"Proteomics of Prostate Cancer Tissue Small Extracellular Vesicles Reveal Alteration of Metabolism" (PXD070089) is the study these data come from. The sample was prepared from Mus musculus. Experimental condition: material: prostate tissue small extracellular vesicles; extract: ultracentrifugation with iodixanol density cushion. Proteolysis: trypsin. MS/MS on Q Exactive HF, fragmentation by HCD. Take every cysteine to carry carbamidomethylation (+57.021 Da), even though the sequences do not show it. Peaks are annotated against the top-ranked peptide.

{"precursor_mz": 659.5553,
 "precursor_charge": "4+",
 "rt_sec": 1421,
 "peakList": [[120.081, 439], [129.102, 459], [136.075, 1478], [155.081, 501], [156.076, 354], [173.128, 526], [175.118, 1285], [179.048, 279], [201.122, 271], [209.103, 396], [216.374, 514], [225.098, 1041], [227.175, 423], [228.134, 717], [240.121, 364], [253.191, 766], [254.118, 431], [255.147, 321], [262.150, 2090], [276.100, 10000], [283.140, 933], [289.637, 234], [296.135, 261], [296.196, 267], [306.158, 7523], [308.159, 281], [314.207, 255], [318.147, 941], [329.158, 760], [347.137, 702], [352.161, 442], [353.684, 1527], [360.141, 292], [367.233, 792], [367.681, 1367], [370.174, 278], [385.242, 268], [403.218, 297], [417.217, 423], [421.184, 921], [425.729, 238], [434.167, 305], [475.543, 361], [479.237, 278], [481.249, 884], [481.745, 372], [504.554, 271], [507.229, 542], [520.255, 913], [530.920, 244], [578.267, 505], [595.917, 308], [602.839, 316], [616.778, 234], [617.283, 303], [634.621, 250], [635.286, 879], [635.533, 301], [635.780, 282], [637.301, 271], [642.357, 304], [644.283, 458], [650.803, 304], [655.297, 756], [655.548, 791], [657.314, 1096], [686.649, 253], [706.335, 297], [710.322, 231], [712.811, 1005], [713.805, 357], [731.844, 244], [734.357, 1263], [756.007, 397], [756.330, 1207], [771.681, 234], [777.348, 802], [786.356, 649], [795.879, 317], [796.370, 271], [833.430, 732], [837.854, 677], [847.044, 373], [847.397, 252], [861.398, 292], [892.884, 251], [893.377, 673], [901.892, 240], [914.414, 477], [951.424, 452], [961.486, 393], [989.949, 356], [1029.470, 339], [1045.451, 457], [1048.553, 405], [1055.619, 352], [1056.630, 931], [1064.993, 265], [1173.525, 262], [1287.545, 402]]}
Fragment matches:
175.12  y1
306.16  y2
421.18  y3
520.26  y4
657.31  y5
329.16  y5^2+
786.36  y6
914.41  y7
1045.45  y8
1173.53  y9
1287.55  y10
644.28  y10^2+
712.81  y11^2+
475.54  y11^3+
756.33  y12^2+
504.55  y12^3+
837.85  y13^2+
901.89  y14^2+
951.42  y15^2+
634.62  y15^3+
1029.47  y17^2+
686.65  y17^3+
1064.99  y18^2+
710.32  y18^3+
756.01  y19^3+
155.08  b2
283.14  b3
370.17  b4
507.23  b5
254.12  b5^2+
578.27  b6
289.64  b6^2+
635.29  b7
318.15  b7^2+
734.36  b8
367.68  b8^2+
833.43  b9
417.22  b9^2+
961.49  b10
481.25  b10^2+
731.84  b14^2+
795.88  b15^2+
530.92  b15^3+
861.40  b16^2+
617.28  b17^3+
989.95  b18^2+
777.35  b21^3+
635.78  y10-NH3^2+
892.88  y14-H2O^2+
893.38  y14-NH3^2+
352.16  b4-H2O
255.15  a3
479.24  a5
655.30  precursor-NH3^4+
209.10  int HA
225.10  int SH
228.13  int VQ
296.14  int SHA
136.08  Y immonium
655.55  precursor-NH3^4+ M+1
First choice: PGQSHAGVVQYSHNQMQEHVDMR [confident, 99%]
PTMs: none
Calculated mass: 2634.1816 Da
Explained intensity: 60%
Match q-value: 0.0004
Protein match: Collagen alpha-1(VI) chain (Col6a1, Q04857)
Location: 654-676
Measured neutral mass: 2634.192 Da
Peptide ends: one end was not made by the enzyme